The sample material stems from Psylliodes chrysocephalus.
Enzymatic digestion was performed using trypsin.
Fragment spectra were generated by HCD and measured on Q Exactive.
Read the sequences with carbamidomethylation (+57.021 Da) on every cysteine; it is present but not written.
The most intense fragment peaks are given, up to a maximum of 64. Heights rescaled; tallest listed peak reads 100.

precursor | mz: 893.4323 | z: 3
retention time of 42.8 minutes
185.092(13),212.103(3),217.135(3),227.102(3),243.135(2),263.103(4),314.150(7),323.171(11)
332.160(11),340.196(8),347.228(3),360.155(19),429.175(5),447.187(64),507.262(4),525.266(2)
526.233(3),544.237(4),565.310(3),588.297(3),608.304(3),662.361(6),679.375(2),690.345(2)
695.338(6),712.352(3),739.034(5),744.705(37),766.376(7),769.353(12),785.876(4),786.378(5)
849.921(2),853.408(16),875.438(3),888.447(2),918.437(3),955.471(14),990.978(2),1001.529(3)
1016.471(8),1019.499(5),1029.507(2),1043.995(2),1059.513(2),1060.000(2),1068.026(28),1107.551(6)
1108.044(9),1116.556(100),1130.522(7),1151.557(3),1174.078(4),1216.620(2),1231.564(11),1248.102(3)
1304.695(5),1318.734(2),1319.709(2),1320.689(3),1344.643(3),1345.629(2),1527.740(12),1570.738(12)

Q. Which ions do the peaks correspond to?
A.
| m/z | ion |
|---|---|
| 347.228 | y3 |
| 507.262 | y4 |
| 608.304 | y5 |
| 695.338 | y6 |
| 766.376 | y7 |
| 853.408 | y8 |
| 1016.471 | y9 |
| 1130.522 | y10 |
| 1231.564 | y11 |
| 1344.643 | y12 |
| 1570.738 | y14 |
| 785.876 | y14²⁺ |
| 849.921 | y15²⁺ |
| 955.471 | y17²⁺ |
| 990.978 | y18²⁺ |
| 1019.499 | y19²⁺ |
| 1068.026 | y20²⁺ |
| 1116.556 | y21²⁺ |
| 1174.078 | y22²⁺ |
| 185.092 | b2 |
| 332.160 | b3 |
| 447.187 | b4 |
| 544.237 | b5 |
| 769.353 | b8 |
| 1059.513 | y20-NH3²⁺ |
| 1107.551 | y21-H2O²⁺ |
| 1108.044 | y21-NH3²⁺ |
| 314.150 | b3-H2O |
| 429.175 | b4-H2O |
| 526.233 | b5-H2O |
| 212.103 | PN internal |
| 227.102 | PE internal |
| 243.135 | EI internal |
| 263.103 | FD internal |
| 323.171 | PPGA internal |
| 340.196 | PNK internal |
| 360.155 | PFD internal |
| 565.310 | PGAPNK internal |
| 679.375 | PNKPEI internal |
| 786.378 | y14²⁺ iso1 |

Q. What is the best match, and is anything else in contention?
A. SPFDPPGAPNKPEITNYSASTCSLK - 0.99

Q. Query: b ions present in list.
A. b2, b3, b4, b5 and b8.

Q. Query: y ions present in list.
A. y3, y4, y5, y6, y7, y8, y9, y10, y11, y12, y14, y15, y17, y18, y19, y20, y21 and y22.

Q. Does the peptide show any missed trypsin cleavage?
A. None were missed.

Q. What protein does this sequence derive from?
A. non-specific serine/threonine protein kinase (PSYICH_LOCUS4557, A0A9P0CR31), residues 6311 to 6335.